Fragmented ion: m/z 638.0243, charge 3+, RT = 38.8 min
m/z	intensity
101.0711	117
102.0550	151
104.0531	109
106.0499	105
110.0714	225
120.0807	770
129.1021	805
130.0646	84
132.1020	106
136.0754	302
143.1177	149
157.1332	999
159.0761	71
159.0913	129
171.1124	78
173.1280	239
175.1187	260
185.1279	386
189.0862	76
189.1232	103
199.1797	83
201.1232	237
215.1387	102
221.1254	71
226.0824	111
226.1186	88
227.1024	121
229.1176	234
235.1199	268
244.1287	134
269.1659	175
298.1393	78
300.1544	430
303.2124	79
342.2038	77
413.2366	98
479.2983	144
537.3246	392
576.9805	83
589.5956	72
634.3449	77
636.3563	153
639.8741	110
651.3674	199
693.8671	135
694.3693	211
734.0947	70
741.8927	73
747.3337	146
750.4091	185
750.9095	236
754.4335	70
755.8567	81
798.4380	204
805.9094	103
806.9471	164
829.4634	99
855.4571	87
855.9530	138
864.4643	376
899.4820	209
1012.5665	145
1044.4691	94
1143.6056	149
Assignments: 175.1187 y1 | 303.2124 y2 | 537.3246 y4 | 269.1659 y4++ | 651.3674 y5 | 798.4380 y6 | 899.4820 y7 | 1012.5665 y8 | 1143.6056 y9 | 636.3563 y10++ | 693.8671 y11++ | 750.4091 y12++ | 806.9471 y13++ | 864.4643 y14++ | 185.1279 b2 | 300.1544 b3 | 413.2366 b4 | 634.3449 y5-NH3 | 741.8927 y12-NH3++ | 855.4571 y14-H2O++ | 855.9530 y14-NH3++ | 157.1332 a2 | 201.1232 int. LD-CO | 215.1387 int. LT | 229.1176 int. LD | 235.1199 int. PH | 244.1287 int. DK | 342.2038 int. LDL | 104.0531 immonium M | 110.0714 immonium H | 120.0807 immonium F | 694.3693 y11++ 13C | 750.9095 y12++ 13C
Putative peptide: ALDLLDKMLTFNPHKR
Confidence: 0.99
Mods: none
Matched intensity: 65%
Organism: Homo sapiens
Neutral mass: 1911.051 Da

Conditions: Taxonomy: Homo sapiens. Digestion of the proteins employed trypsin. Dissociation method: HCD.